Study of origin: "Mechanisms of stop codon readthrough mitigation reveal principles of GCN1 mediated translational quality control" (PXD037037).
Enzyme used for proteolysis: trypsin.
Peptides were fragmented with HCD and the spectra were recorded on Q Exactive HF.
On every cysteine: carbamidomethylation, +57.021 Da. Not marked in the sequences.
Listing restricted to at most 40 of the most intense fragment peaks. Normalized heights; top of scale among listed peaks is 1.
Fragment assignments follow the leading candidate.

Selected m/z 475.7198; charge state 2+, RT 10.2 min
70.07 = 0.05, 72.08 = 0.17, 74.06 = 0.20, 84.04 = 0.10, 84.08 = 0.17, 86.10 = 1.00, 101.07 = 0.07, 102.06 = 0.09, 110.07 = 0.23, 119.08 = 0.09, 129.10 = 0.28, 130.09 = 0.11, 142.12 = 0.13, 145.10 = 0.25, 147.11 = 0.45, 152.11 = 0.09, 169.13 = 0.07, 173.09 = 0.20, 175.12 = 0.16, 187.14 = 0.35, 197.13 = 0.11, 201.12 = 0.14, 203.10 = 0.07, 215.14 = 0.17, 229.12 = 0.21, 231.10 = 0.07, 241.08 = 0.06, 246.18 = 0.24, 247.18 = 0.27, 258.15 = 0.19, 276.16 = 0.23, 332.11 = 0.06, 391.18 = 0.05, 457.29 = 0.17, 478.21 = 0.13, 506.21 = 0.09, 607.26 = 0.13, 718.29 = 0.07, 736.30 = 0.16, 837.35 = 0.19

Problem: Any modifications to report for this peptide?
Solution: No modification to report.

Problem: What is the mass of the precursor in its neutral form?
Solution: The m/z less the proton mass (1.00728), all multiplied by 2, is 949.425 Da.

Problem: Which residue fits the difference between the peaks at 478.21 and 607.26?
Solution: The gap comes to 129.05. The residue that fits is glutamate (E), residue mass 129.04.

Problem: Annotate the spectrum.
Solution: 147.11 -> y1 +K | 276.16 -> y2 +E | 391.18 -> y3 +D | 478.21 -> y4 +S | 607.26 -> y5 +E | 736.30 -> y6 +E | 837.35 -> y7 +T | 215.14 -> b2 +LT | 129.10 -> y1-H2O | 130.09 -> y1-NH3 | 258.15 -> y2-H2O | 231.10 -> y4-NH3^2+ | 718.29 -> y6-H2O | 197.13 -> b2-H2O | 187.14 -> a2 | 332.11 -> internal ESD | 74.06 -> immonium T | 84.04 -> immonium E-H2O | 84.08 -> immonium K-NH3 | 86.10 -> immonium L/I | 102.06 -> immonium E

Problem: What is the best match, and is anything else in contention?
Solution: {"LTEESDEK": 0.99}

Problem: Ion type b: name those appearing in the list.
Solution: b2.

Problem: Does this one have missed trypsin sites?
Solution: No missed sites.

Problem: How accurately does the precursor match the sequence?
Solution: By calculation the m/z is 475.7193, which means an error of +1.1 ppm.